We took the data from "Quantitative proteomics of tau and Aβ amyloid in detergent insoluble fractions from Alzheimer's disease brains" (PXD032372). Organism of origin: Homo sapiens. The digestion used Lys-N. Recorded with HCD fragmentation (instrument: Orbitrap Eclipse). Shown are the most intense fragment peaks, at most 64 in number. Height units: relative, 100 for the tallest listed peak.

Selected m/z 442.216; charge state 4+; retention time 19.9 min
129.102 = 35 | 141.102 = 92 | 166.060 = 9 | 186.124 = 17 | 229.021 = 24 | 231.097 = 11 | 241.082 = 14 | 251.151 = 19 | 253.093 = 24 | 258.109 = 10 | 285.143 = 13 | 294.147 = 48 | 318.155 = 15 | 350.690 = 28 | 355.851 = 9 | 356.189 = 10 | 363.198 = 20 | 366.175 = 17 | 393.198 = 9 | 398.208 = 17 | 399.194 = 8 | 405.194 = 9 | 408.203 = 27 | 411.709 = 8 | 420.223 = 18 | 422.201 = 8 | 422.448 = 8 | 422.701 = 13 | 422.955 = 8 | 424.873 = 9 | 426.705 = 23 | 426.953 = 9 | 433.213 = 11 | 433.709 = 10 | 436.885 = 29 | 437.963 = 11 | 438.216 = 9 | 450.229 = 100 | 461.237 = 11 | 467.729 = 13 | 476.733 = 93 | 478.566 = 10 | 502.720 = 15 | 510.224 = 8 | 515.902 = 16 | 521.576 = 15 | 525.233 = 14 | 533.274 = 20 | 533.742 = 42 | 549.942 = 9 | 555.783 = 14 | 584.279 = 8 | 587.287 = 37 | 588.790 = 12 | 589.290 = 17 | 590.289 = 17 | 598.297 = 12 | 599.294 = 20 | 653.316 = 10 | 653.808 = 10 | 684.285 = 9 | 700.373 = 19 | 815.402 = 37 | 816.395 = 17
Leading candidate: KE[Carbamidomethyl]EQELHDIHSTRS (25%) / KEEQE[Carbamidomethyl]LHDIHSTRS (20%) / KEE[Carbamidomethyl]QELHDIHSTRS (20%) / K[Carbamidomethyl]EEQELHDIHSTRS (10%)
What each peak is (best match): 450.229 is y4, 476.733 is y8++, 294.147 is y5++, 533.742 is b8++, 815.402 is y7, 587.287 is y5, 350.690 is y6++, 408.203 is y7++, 253.093 is int. HD, 363.198 is y3, 533.274 is y9++, 700.373 is y6, 251.151 is int. LH, 366.175 is int. LHD, 590.289 is b9++, 589.290 is y10-NH3++, 318.155 is y8+++, 525.233 is b8-NH3++, 285.143 is y5-H2O++, 467.729 is y8-H2O++, 588.790 is y10-H2O++, 437.963 is precursor-NH3++++, 258.109 is int. EQ, 653.316 is y11-NH3++, 684.285 is b5-NH3, 355.851 is y9+++, 438.216 is precursor-NH3++++ iso1